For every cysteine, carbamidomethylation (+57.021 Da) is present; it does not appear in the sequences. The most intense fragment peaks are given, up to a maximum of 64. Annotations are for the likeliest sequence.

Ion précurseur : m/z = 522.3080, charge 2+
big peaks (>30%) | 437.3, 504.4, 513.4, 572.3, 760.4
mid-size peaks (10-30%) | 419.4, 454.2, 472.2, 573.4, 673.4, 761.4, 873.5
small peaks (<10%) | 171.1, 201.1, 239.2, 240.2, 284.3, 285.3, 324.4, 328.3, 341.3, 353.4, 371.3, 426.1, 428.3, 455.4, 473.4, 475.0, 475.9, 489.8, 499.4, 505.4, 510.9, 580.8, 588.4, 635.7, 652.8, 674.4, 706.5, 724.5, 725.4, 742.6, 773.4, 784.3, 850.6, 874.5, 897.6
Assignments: y5 (572.3) | y6 +T (673.4) | y7 +S (760.4) | y8 +I (873.5) | y8^2+ (437.3) | b2 +GI (171.1) | b3 +I (284.3) | b4 +S (371.3) | b5 +T (472.2) | b9 (897.6) | y8-H2O^2+ (428.3) | b4-H2O (353.4) | b5-H2O (454.2) | precursor-H2O^2+ (513.4) | b5-H2O iso1 (455.4) | b5 iso1 (473.4) | y5 iso1 (573.4) | y6 iso1 (674.4) | y7 iso1 (761.4) | y8 iso1 (874.5)
What it could be:
  GIISTPSQLK (99%)
Modifications: none; Elemental formula: C46H82N12O15; Precursor error: -0.8 ppm; Share of listed intensity explained: 66%; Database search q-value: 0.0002; Neutral mass: 1042.601 Da; Residues whose order the peaks leave open: G1-I2, P6-L9

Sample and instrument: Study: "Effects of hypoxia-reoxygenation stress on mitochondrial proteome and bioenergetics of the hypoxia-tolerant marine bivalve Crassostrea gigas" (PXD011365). This one is from Magallana gigas. Sample details: material: gill mitochondria; extract: phosphoprotein-enriched mitochondrial proteins. The sample was digested using trypsin. Expect fragment mass errors of up to 0.5 m/z.